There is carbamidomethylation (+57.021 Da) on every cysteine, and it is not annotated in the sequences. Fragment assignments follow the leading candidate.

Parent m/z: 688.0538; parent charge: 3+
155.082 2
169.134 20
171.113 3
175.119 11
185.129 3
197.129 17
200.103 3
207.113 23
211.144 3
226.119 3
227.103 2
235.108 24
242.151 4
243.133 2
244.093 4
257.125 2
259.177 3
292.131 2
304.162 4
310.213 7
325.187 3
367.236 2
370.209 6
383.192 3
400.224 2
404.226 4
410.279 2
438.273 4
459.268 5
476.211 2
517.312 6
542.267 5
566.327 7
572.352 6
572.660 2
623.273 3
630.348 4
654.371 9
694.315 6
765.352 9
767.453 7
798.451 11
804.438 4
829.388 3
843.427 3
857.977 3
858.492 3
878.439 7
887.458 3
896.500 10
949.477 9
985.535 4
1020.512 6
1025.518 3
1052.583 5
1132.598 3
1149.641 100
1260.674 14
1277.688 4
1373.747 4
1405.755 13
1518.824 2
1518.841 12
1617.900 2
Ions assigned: {"y10": 1149.641, "b2": 235.108, "a2": 207.113, "PV-CO internal": 169.134, "PV internal": 197.129, "y11-NH3": 1260.674, "y13": 1405.755, "y14": 1518.841, "y1": 175.119, "y7": 896.500, "y5": 654.371, "LPV internal": 310.213, "PVLGAQ internal": 566.327, "y6": 767.453, "y4": 517.312, "LGAQ internal": 370.209, "y9": 1052.583, "y11-H2O++": 630.348, "PVLGA internal": 438.273, "y11": 1277.688, "LQ internal": 242.151, "y3": 404.226, "LG internal": 171.113, "AQ internal": 200.103, "y10-NH3": 1132.598, "PGVE internal": 383.192, "LP internal": 211.144, "y16++": 857.977, "QP internal": 226.119, "y15": 1617.900, "GAQ internal": 257.125, "EL internal": 243.133, "PG internal": 155.082, "PVLG internal": 367.236}
Suggested sequence: AYLPVLGAQPGVELHLQTR - confident, 99%
PTMs: none
Chemical formula: C94H152N26O26
Theoretical neutral mass: 2061.1371 Da
Mass error: +1.2 ppm
Explained intensity: 73%
Backbone bonds with an ion: 14 of 18
Protein match: Oxidoreductase YceM (yceM, A0ABY3ZGL7)
Location: 15-33
Precursor neutral mass: 2061.140 Da
Residues the ladder does not order: A1-Y2, G7-A8, G11-V12, Q17-T18

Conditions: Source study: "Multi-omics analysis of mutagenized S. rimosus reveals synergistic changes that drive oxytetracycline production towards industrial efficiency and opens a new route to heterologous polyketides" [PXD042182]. Sample source (organism): Streptomyces rimosus subsp. rimosus. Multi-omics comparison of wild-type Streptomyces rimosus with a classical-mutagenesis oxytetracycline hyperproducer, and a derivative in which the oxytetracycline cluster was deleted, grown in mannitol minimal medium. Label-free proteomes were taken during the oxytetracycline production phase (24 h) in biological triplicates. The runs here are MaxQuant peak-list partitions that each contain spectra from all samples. Sample conditions: material: cells. The protease used was trypsin. Note that the instrument was Q Exactive HF. These are deconvoluted peaks, so an ion of higher charge, the precursor included, can appear at its 1+ m/z.